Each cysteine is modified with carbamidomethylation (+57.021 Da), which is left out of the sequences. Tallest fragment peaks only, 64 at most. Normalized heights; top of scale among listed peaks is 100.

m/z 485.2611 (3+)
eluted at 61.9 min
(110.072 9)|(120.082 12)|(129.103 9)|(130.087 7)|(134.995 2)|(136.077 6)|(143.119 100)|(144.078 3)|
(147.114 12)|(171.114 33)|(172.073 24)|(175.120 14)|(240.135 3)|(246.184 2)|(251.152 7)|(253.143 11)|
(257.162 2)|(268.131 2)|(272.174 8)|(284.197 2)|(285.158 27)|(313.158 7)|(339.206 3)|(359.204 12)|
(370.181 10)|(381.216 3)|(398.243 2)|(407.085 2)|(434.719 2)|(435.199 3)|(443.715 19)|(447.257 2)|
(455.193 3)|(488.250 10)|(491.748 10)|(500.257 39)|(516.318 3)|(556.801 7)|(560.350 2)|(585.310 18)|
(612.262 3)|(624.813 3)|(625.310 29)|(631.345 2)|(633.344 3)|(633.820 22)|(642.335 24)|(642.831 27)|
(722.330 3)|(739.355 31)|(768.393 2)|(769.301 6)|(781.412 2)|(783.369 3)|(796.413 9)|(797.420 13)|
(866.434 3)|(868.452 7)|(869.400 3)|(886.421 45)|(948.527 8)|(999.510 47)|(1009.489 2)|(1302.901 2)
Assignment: AVNGILFNHESPR
Estimated confidence: confident, 99%
Other contenders: n/a
Modified residues: none
Monoisotopic mass: 1452.7474 Da
Mass error: +9.7 ppm
Intensity explained: 80%
Bonds covered: 11 of 12
From protein: GDP-mannose 4,6 dehydratase (GMDS, O60547)
Location: 201-213
Residues the ladder does not order: A1-V2
Fragment ions:
(110.072 9) (immonium H)|(120.082 12) (immonium F)|(129.103 9) (?)|(130.087 7) (?)|(134.995 2) (?)|(136.077 6) (?)|(143.119 100) (a2)|(144.078 3) (int(NG-CO))|
(147.114 12) (?)|(171.114 33) (b2)|(172.073 24) (int(NG))|(175.120 14) (y1)|(240.135 3) (?)|(246.184 2) (?)|(251.152 7) (?)|(253.143 11) (?)|
(257.162 2) (a3)|(268.131 2) (b3-NH3)|(272.174 8) (y2)|(284.197 2) (int(GIL))|(285.158 27) (b3)|(313.158 7) (y5 2+)|(339.206 3) (?)|(359.204 12) (y3)|
(370.181 10) (y6 2+)|(381.216 3) (?)|(398.243 2) (int(NGIL))|(407.085 2) (?)|(434.719 2) (?)|(435.199 3) (y7-NH3 2+)|(443.715 19) (y7 2+)|(447.257 2) (?)|
(455.193 3) (?)|(488.250 10) (y4)|(491.748 10) (y8-NH3 2+)|(500.257 39) (y8 2+)|(516.318 3) (?)|(556.801 7) (y9 2+)|(560.350 2) (?)|(585.310 18) (y10 2+)|
(612.262 3) (?)|(624.813 3) (?)|(625.310 29) (y5)|(631.345 2) (?)|(633.344 3) (?)|(633.820 22) (y11-NH3 2+)|(642.335 24) (y11 2+)|(642.831 27) (y11 2+ isotope)|
(722.330 3) (y6-NH3)|(739.355 31) (y6)|(768.393 2) (?)|(769.301 6) (?)|(781.412 2) (?)|(783.369 3) (?)|(796.413 9) (?)|(797.420 13) (?)|
(866.434 3) (?)|(868.452 7) (?)|(869.400 3) (y7-NH3)|(886.421 45) (y7)|(948.527 8) (?)|(999.510 47) (y8)|(1009.489 2) (?)|(1302.901 2) (?)

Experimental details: Sample from Homo sapiens. The spectra were recorded with HCD fragmentation.